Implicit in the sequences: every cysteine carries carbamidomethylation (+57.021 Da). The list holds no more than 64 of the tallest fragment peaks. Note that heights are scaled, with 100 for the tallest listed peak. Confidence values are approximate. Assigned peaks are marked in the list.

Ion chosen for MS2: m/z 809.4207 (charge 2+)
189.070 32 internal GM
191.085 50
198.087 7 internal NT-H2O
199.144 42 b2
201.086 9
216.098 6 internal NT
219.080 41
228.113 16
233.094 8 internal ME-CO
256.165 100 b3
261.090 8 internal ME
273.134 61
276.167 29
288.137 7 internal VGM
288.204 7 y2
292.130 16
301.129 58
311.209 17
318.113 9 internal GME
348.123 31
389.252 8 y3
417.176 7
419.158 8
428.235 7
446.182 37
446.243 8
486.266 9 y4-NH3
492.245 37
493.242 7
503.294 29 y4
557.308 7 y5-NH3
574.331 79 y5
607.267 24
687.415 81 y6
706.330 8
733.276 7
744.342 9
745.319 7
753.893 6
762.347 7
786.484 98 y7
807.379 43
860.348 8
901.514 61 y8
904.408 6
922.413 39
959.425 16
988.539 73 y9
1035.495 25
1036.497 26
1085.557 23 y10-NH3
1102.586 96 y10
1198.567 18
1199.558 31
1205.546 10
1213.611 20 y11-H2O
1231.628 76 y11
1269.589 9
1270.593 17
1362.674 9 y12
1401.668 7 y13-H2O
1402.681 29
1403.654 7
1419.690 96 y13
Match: VVGMENSDVIANTIR (0.99)
Elemental formula: C67H116N20O24S; Calculated monoisotopic mass: 1616.8192 Da; Error: +4.7 ppm; Bond coverage: 12 of 14; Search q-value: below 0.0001; From protein: DNA-directed RNA polymerase (LMXM_24_1150, E9AWV7); Residues: 598-612; Protein's organism: Leishmania mexicana; Stretches of unproven order: I14-R15

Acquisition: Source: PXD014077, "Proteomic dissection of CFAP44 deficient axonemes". The sample originates from Leishmania mexicana MHOM/GT/2001/U1103. Sample details: strain: MHOM/GT/2001/U1103 Cas9 T7; material: flagellar skeletons (axonemes) of promastigotes; genotype: parental (Cas9 T7); extract: detergent- and salt-insoluble flagellar skeleton fraction. Cleavage enzyme: trypsin. The spectra come from Q Exactive, and fragmentation was by HCD.